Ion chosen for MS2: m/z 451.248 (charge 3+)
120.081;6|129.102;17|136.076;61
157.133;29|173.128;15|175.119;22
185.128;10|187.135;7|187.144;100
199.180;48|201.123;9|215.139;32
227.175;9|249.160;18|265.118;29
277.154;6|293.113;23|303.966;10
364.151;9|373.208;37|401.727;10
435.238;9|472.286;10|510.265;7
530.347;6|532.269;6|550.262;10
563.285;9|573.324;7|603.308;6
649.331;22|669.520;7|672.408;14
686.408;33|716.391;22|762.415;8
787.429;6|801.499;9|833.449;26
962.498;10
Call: LLYEALVDC[Carbamidomethyl]KK - almost certain
Modifications: carbamidomethylation on C9
Share of listed intensity explained: 33%
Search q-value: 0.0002
From protein: Eukaryotic translation initiation factor 3 subunit M (Eif3m, Q99JX4)
Protein positions: 167-177
Species: Mus musculus
Measured neutral mass: 1350.722 Da
Residues whose order the peaks leave open: C9-K10
Assignments: 435.238 -> y3; 550.262 -> y4; 649.331 -> y5; 762.415 -> y6; 833.449 -> y7; 962.498 -> y8; 563.285 -> y9++; 227.175 -> b2; 603.308 -> b10++; 129.102 -> y1-H2O; 199.180 -> a2; 364.151 -> int(YEA); 136.076 -> immonium Y

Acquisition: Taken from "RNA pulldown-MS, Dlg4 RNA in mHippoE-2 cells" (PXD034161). Species: Mus musculus. Recorded for this sample: strain: mHippoE-2; material: hippocampal cell line lysate; extract: RNA pulldown, streptavidin-agarose, biotin elution. Digest: trypsin. Acquired on Q Exactive HF.